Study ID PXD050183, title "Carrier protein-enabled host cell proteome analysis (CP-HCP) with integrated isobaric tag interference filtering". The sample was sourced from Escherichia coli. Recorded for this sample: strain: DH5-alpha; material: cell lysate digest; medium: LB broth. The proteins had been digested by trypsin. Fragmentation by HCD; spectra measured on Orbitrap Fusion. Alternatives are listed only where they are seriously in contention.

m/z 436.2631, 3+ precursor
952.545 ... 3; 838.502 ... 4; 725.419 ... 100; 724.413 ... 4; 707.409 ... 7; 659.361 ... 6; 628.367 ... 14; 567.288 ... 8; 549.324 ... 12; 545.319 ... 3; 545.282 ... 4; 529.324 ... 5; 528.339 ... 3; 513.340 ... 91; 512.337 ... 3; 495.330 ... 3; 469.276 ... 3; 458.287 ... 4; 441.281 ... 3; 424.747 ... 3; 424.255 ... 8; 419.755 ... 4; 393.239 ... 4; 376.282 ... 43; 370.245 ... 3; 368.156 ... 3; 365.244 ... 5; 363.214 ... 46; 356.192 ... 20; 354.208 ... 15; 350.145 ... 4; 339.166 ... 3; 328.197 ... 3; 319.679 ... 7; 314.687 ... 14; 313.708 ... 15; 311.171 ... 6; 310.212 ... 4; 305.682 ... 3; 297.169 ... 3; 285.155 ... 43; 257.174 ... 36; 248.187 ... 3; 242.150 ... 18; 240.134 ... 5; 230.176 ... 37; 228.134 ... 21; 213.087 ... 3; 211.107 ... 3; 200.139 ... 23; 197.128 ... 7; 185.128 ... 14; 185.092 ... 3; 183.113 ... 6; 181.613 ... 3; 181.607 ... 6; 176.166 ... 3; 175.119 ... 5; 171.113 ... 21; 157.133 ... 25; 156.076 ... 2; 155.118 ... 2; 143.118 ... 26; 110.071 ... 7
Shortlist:
  IAGINIPDHK[TMT6plex] (confidence 0.99)
Modified residues: a TMT 6/10/11-plex tag on K10
Chemical formula: C56[13C]4H100N15[15N]O16
Error: +5.1 ppm
Explained intensity: 76%
Bonds covered: 8 of 9
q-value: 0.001
Neutral mass: 1305.767 Da
Assigned peaks:
110.071 → imm H
143.118 → internal GI-CO
157.133 → a2
171.113 → internal GI
185.092 → internal PD-CO
185.128 → b2
200.139 → internal IN-CO
213.087 → internal PD
228.134 → internal IN
242.150 → b3
257.174 → y2 2+
285.155 → internal GIN
305.682 → y3-H2O 2+
314.687 → y3 2+
350.145 → internal PDH
354.208 → y4-H2O 2+
356.192 → internal AGIN
363.214 → y4 2+
376.282 → y1
419.755 → y5 2+
441.281 → a5
469.276 → b5
495.330 → y2-H2O
513.340 → y2
628.367 → y3
707.409 → y4-H2O
725.419 → y4
838.502 → y5
952.545 → y6